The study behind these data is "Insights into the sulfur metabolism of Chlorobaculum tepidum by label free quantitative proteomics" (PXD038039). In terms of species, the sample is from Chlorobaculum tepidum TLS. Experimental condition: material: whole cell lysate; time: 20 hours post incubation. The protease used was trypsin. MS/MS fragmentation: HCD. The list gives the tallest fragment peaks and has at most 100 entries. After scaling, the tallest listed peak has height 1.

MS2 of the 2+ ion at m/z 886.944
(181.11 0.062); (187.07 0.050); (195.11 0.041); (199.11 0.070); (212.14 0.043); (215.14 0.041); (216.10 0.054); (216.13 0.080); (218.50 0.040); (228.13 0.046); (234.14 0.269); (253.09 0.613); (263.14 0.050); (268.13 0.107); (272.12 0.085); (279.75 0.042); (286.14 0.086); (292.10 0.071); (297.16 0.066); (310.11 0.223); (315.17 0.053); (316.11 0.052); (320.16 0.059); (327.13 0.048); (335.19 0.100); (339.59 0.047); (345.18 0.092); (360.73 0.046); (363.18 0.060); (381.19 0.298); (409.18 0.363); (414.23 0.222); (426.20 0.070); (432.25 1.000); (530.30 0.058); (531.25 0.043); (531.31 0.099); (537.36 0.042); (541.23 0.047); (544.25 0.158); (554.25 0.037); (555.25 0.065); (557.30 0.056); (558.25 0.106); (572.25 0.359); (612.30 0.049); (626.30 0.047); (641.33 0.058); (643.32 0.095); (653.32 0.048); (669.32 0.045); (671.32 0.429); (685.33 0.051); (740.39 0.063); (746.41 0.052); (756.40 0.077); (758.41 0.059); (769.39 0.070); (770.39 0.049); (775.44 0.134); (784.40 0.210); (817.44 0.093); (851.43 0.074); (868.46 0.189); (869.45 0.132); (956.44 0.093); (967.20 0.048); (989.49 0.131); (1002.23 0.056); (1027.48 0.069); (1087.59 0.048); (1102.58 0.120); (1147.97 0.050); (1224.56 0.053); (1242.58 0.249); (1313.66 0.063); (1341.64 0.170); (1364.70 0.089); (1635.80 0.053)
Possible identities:
  HDGVYVIGDATNVPTSK (very strong, 99%)
Bonds covered: 12 of 16; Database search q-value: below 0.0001; Source protein: Sulfide dehydrogenase, flavoprotein subunit, putative (CT1025, Q8KDM1); Measured neutral mass: 1771.873 Da; Residues whose order the peaks leave open: H1-D2, G8-D9, T11-N12, S16-K17
Ion assignments:
| m/z | ion |
|---|---|
| 432.25 | y4 |
| 253.09 | b2 |
| 671.32 | b6 |
| 409.18 | b4 |
| 572.25 | b5 |
| 381.19 | a4 |
| 234.14 | y2 |
| 1242.58 | b12 |
| 310.11 | b3 |
| 414.23 | y4-H2O |
| 784.40 | b7 |
| 1341.64 | b13 |
| 544.25 | a5 |
| 989.49 | y10 |
| 1102.58 | y11 |
| 335.19 | y3 |
| 531.31 | y5 |
| 643.32 | a6 |
| 817.44 | y8 |
| 956.44 | b9 |
| 1364.70 | y13 |
| 286.14 | int. IGD |
| 272.12 | int. DGV |
| 216.13 | y2-H2O |
| 756.40 | a7 |
| 292.10 | b3-H2O |
| 199.11 | int. PT |
| 1027.48 | b10 |
| 297.16 | int. TNV-H2O |
| 1313.66 | a13 |
| 320.16 | int. GVY |
| 216.10 | int. TN |
| 1224.56 | b12-H2O |
| 315.17 | int. TNV |
| 746.41 | y7 |
| 187.07 | int. DA |
| 263.14 | int. VY |